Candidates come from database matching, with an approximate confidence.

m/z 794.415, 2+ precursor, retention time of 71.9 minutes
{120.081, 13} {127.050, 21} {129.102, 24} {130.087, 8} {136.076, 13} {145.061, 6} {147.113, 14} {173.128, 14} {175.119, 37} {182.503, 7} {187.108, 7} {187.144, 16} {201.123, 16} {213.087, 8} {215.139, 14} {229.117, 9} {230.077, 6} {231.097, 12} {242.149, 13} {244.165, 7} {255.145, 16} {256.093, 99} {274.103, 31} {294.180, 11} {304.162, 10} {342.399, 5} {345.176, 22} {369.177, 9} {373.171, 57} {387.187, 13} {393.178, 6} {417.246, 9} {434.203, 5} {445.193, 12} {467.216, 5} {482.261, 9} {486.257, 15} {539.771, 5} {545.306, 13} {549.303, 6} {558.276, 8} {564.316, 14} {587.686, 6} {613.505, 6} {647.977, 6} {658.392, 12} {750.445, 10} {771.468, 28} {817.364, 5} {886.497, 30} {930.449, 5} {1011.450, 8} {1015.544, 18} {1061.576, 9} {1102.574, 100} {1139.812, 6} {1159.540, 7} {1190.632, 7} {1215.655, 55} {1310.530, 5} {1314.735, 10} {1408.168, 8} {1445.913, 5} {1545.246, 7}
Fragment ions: y1 175.119, y2 304.162, y3 417.246, y4 545.306, y5 658.392, y6 771.468, y7 886.497, y8 1015.544, y9 1102.574, y10 1215.655, y11 1314.735, b1 145.061, b2 274.103, b3 373.171, b4 486.257, b7 817.364, b8 930.449, b2-H2O 256.093, a3 345.176, internal LS-CO 173.128, internal LS 201.123, internal EV 229.117, internal LQ 242.149, internal LSED 445.193
Sequences that fit:
1. (carb)-TEVLSEDLLQIER 0.99
Mods: carbamylation on the N-terminus; Chemical formula: C67H114N18O26; Monoisotopic mass: 1586.8152 Da; Bonds covered: 12 of 12; From protein: Rho GTPase-activating protein 17 (ARHGAP17, Q68EM7); Organism: Homo sapiens; Observed mass: 1586.815 Da; Residues whose order the peaks leave open: none

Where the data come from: The biological material was derived from Homo sapiens. Recorded for this sample: clinical group: histologically normal; time: adult; material: monocytes; extract: basic reversed-phase peptide fractionation; method: basic reversed-phase fractionation, LTQ Orbitrap Elite; fraction: 16. Cleavage enzyme: trypsin. Fragmentation: HCD.